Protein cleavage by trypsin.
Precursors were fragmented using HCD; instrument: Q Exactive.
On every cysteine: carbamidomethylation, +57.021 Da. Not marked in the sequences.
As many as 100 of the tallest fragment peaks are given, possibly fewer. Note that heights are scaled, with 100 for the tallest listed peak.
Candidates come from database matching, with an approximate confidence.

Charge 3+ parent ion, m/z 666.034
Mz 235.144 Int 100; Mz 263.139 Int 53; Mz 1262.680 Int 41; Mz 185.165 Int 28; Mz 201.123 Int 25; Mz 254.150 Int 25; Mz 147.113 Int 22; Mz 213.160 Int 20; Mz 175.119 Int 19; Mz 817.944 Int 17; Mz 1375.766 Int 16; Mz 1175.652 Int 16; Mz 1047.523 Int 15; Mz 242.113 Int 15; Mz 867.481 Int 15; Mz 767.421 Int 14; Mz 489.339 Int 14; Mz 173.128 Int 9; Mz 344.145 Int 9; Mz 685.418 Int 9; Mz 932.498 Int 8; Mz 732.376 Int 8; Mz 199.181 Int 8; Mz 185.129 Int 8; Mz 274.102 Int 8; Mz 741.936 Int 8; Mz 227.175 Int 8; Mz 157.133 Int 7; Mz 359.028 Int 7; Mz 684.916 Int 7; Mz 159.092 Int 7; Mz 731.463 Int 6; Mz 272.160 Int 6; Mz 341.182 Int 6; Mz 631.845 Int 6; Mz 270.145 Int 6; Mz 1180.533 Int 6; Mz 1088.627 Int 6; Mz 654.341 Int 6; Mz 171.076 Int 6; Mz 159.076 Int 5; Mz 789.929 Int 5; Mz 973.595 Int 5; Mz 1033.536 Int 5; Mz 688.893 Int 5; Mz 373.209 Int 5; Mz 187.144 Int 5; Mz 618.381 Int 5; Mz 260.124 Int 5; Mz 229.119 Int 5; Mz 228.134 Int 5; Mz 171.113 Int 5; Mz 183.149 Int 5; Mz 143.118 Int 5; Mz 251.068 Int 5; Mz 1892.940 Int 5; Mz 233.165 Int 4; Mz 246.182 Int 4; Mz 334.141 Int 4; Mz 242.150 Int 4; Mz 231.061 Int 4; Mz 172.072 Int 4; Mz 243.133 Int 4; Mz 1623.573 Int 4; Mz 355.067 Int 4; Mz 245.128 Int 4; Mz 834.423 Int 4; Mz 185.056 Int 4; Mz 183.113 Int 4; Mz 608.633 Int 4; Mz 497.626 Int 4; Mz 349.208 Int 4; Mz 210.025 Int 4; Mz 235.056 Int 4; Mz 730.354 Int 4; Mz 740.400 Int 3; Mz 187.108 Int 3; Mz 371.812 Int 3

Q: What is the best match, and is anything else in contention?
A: VYVTSALSSDELLETIKK - very strong, 99%

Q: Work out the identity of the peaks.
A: 147.113 y1; 157.133 internal AL-CO; 159.076 internal SA; 173.128 internal VT-CO; 183.113 internal VT-H2O; 185.129 internal AL; 199.181 internal LL-CO; 201.123 internal VT; 227.175 internal LL; 235.144 a2; 242.113 internal TSA-H2O; 243.133 internal EL; 245.128 b2-H2O; 254.150 internal SAL-H2O; 260.124 internal TSA; 263.139 b2; 272.160 internal SAL; 373.209 internal TSAL; 489.339 y4; 618.381 y5; 631.845 y11²⁺; 731.463 y6; 767.421 y14²⁺; 817.944 y15²⁺; 867.481 y16²⁺; 973.595 y8; 1088.627 y9; 1175.652 y10; 1262.680 y11; 1375.766 y12

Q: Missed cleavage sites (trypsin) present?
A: The number of missed sites is 1: after K17.

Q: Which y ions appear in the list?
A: y1, y4, y5, y6, y8, y9, y10, y11, y12, y14, y15 and y16.